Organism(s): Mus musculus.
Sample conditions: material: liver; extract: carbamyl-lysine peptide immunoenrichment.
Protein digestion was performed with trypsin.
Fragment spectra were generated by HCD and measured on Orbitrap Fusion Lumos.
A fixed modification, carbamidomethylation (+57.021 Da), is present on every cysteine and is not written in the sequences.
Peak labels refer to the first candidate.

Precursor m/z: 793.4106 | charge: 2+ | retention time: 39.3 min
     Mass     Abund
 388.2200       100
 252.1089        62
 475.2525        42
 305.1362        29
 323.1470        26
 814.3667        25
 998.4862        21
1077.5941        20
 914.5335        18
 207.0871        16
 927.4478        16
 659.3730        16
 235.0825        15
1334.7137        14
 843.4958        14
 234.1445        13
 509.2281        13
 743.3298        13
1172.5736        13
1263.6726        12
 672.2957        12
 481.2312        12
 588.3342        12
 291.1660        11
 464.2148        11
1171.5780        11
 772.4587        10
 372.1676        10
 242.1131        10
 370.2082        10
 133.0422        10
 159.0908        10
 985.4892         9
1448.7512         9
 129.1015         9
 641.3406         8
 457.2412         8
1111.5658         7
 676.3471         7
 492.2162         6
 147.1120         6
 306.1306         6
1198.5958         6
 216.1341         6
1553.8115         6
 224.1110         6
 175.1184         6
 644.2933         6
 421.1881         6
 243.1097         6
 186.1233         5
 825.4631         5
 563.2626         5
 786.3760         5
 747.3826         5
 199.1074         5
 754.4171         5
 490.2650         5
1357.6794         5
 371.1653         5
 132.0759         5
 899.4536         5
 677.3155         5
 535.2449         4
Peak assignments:
  147.1120 y1 +K
  234.1445 y2 +S
  291.1660 y3 +G
  388.2200 y4 +P
  475.2525 y5 +S
  588.3342 y6 +L
  659.3730 y7 +A
  772.4587 y8 +L
  843.4958 y9 +A
  914.5335 y10 +A
  1077.5941 y11 +Y
  1263.6726 y12 +W
  1334.7137 y13 +A
  1448.7512 y14 +N
  252.1089 b2 +HN
  323.1470 b3 +A
  509.2281 b4 +W
  672.2957 b5 +Y
  743.3298 b6 +A
  814.3667 b7 +A
  927.4478 b8 +L
  998.4862 b9 +A
  1111.5658 b10 +L
  1198.5958 b11 +S
  129.1015 y1-H2O
  216.1341 y2-H2O
  370.2082 y4-H2O
  457.2412 y5-H2O
  235.0825 b2-NH3
  305.1362 b3-H2O
  224.1110 a2
  481.2312 a4
  644.2933 a5
  899.4536 a8
  242.1131 int. SPG
  372.1676 int. NAW
  421.1881 int. AWY
  159.0908 immonium W
Peptide matches:
  HNAWYAALALSPGSK (prob. 99%)
Formula: C73H108N20O20
Precursor mass error: +1.1 ppm
Intensity explained: 78%
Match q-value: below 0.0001
Protein: Probable D-lactate dehydrogenase, mitochondrial (Ldhd, Q7TNG8)
Residues: 348-362
Protein's organism: Mus musculus
Neutral mass: 1584.807 Da